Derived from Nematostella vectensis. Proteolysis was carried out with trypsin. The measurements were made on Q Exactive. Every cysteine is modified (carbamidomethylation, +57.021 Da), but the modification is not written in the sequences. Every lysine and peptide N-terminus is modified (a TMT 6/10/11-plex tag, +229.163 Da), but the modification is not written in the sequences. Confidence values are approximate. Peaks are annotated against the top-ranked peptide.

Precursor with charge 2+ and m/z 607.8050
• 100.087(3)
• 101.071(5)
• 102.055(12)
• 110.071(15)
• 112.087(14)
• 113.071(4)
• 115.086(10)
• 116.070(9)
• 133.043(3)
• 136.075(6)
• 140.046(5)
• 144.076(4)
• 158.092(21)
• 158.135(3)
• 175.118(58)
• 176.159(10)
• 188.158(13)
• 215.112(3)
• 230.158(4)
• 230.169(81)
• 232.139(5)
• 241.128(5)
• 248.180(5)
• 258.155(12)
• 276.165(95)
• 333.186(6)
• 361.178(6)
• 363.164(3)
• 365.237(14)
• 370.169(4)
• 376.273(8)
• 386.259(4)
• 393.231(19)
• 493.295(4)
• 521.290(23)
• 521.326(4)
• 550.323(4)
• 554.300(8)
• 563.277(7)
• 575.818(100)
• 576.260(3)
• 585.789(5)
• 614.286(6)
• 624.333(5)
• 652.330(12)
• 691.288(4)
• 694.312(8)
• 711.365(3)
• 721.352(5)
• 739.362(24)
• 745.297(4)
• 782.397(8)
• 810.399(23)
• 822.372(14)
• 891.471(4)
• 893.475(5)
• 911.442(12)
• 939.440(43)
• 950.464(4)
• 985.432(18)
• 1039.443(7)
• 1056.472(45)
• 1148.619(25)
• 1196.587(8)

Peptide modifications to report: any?
None to report.

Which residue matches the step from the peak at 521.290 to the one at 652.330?
Here the gap is 131.040, a match for methionine (M) with its residue mass of 131.040.

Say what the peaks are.
276.17: y2, 230.17: intact tag, 175.12: y1, 939.44: b6, 739.36: b4, 810.40: b5, 521.29: b2, 158.09: y1-NH3, 393.23: b1, 112.09: imm(R-NH3), 365.24: a1, 822.37: y7, 258.16: y2-H2O, 652.33: b3, 102.06: imm(E), 911.44: a6, 694.31: y6, 563.28: y5, 136.08: imm(Y), 101.07: imm(Q), 721.35: b4-H2O, 624.33: a3, 493.30: a2, 711.37: a4

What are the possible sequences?
YQMSAETR (confidence 99%)

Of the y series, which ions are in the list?
y1, y2, y5, y6 and y7.

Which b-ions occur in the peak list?
b1, b2, b3, b4, b5 and b6.